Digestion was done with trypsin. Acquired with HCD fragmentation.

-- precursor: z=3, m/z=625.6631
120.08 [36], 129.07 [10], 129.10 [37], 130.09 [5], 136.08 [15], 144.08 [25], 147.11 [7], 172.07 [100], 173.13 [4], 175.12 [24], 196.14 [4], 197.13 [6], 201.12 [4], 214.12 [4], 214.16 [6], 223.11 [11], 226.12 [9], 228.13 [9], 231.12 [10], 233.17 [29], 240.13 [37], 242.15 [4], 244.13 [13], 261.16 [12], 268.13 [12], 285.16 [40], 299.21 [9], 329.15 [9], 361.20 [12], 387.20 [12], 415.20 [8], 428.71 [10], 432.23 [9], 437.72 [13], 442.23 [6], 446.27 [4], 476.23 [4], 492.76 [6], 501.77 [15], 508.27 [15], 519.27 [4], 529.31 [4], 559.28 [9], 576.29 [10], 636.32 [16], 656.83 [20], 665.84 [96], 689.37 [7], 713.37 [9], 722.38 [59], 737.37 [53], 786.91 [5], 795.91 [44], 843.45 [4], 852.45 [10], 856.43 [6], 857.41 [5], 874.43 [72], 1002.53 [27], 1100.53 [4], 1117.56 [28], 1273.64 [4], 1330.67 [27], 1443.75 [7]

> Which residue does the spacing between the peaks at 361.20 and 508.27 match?
Observed 147.07, residue mass 147.07, matched to phenylalanine (F).

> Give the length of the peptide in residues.
15 residues long.

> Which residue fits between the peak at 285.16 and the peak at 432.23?
Measured gap 147.07 versus residue mass 147.07: a match to phenylalanine (F).

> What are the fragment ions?
175.12: y1 +R, 361.20: y2 +W, 508.27: y3 +F, 636.32: y4 +Q, 737.37: y5 +T, 874.43: y6 +H, 437.72: y6^2+, 1002.53: y7 +K, 501.77: y7^2+, 1117.56: y8 +D, 559.28: y8^2+, 1273.64: y10 +GV, 1330.67: y11 +G, 665.84: y11^2+, 1443.75: y12 +L, 722.38: y12^2+, 795.91: y13^2+ +F, 852.45: y14^2+ +I, 172.07: b1 +(carb)-Q, 285.16: b2 +I, 432.23: b3 +F, 857.41: y6-NH3, 428.71: y6-H2O^2+, 1100.53: y8-NH3, 656.83: y11-H2O^2+, 713.37: y12-H2O^2+, 786.91: y13-H2O^2+, 843.45: y14-H2O^2+, 268.13: b2-NH3, 415.20: b3-NH3, 492.76: b9-NH3^2+, 144.08: a1, 214.12: int GGV, 228.13: int LGG, 233.17: int IF-CO, 244.13: int DK, 261.16: int IF, 329.15: int GGVD, 120.08: imm F

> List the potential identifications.
(carb)-QIFLGGVDKHTQFWR (confidence 0.99)

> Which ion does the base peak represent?
m/z 172.07 is assigned as b1, that is, the first residue (Q), charge 1+.